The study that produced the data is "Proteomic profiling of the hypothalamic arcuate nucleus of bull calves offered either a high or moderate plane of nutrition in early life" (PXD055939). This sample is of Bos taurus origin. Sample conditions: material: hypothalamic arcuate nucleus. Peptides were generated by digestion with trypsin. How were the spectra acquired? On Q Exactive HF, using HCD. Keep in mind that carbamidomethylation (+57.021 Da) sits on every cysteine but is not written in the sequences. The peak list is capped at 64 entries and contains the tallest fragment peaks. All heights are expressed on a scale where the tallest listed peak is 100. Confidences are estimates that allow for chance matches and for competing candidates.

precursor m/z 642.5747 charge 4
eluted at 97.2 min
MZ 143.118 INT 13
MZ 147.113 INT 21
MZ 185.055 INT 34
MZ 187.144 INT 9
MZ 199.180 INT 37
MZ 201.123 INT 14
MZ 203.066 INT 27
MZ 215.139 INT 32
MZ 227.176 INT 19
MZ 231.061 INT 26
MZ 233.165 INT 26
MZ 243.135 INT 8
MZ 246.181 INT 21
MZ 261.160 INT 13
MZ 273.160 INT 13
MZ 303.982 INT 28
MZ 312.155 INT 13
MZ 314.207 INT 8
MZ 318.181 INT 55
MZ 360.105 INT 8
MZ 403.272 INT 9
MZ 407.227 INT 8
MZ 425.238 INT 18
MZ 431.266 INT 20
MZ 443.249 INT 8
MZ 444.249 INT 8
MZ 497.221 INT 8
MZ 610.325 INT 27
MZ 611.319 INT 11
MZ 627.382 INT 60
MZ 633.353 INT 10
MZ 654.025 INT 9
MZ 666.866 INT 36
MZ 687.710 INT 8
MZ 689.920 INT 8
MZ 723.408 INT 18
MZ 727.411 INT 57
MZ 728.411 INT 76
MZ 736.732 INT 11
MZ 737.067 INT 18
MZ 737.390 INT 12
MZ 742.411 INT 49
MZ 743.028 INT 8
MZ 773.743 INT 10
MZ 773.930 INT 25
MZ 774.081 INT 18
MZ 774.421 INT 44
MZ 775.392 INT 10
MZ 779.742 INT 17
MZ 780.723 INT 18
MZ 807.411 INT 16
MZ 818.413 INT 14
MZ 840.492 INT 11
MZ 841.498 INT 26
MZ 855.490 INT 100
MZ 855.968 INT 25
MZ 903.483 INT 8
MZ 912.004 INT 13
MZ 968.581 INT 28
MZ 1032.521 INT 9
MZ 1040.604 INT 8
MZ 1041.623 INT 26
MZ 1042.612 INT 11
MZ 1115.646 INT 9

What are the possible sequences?
DDEFTHLYTLIVRPNNTYEVK
Posterior probability: 99%

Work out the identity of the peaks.
y1 (147.113); a2 (203.066); b2 (231.061); y2 (246.181); b3 (360.105); y10 2+ (610.325); y16 3+ (654.025); y11 2+ (666.866); y17 3+ (687.710); y12 2+ (723.408); y18 3+ (736.732); y18 3+ 13C (737.067); y13 2+ (773.930); y19 3+ (779.742); y15-NH3 2+ (903.483); y15 2+ (912.004)
Likely also present: GLFIIDPNGVIK, 2+, precursor 643.38. Ions: b3 (318.181); b4 (431.266); y6 (627.382); y7 (742.411); y8 (855.490); y9 (968.581); y10 (1115.646)